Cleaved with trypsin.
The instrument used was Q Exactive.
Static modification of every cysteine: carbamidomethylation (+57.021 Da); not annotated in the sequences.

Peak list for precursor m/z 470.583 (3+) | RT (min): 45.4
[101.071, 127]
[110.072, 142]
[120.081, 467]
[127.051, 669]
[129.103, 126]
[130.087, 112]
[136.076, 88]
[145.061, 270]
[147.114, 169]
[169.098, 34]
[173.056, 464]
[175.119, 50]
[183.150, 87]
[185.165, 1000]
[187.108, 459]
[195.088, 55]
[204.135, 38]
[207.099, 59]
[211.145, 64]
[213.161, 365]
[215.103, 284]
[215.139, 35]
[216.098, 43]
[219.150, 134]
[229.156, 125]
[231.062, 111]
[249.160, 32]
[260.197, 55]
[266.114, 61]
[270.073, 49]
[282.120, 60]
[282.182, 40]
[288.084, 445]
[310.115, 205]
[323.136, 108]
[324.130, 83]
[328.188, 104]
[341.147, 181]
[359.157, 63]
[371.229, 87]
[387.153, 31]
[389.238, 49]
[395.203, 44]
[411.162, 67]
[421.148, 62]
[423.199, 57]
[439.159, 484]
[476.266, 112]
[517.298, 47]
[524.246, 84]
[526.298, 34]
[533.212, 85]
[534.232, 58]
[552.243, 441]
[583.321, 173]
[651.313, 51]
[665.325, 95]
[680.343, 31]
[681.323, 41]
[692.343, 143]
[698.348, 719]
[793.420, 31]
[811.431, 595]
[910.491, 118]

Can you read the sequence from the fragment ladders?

The precursor's neutral mass is 1408.727 Da, given m/z 470.583 and charge 3+.

Reading from the C-terminal end, the y series starts at water plus a proton (19.018):
y1 147.114: +128.096 = K
y2 260.197: +113.083 = L/I
y3 389.238: +129.041 = E
y4 526.298: +137.060 = H
y5 583.321: +57.023 = G
y6 698.348: +115.027 = a gap consistent with D
y7 811.431: +113.083 = L/I
y8 910.491: +99.060 = V
The gap from the last y ion to the whole peptide (MH+) is 499.24, which corresponds to a gap of unknown composition

From the N-terminus, the b series, with one proton (1.007) as its origin:
b2 173.056: +172.049 = a gap that fits D + G (order open)
b3 288.084: +115.028 = D
b4 387.153: +99.069 = V

Across the two ladders, b 387.153 to the complement of y 910.491: 113.10 = L/I

These steps get as far as (172.049 Da)DVLVL(115.027 Da)GHELK, leaving the gaps open. Mass does not tell L from I, so L stands for either.

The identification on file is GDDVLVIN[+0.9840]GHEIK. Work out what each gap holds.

172.049: GD, 172.048 by calculation
115.027: N[+0.9840], 115.027 by calculation
Calculated mass 1408.720 Da; observed 1408.727 Da.

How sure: 99%
What each peak is: 147.11 y1; 260.20 y2; 389.24 y3; 526.30 y4; 583.32 y5; 698.35 y6; 811.43 y7; 910.49 y8; 173.06 b2; 288.08 b3; 387.15 b4; 129.10 y1-H2O; 130.09 y1-NH3; 371.23 y3-H2O; 680.34 y6-H2O; 681.32 y6-NH3; 793.42 y7-H2O; 270.07 b3-H2O; 145.06 a2; 359.16 a4; 310.12 int. N[+0.9840]GH; 324.13 int. GHE; 328.19 int. DVL; 423.20 int. IN[+0.9840]GH; 439.16 int. N[+0.9840]GHE; 110.07 Imm-H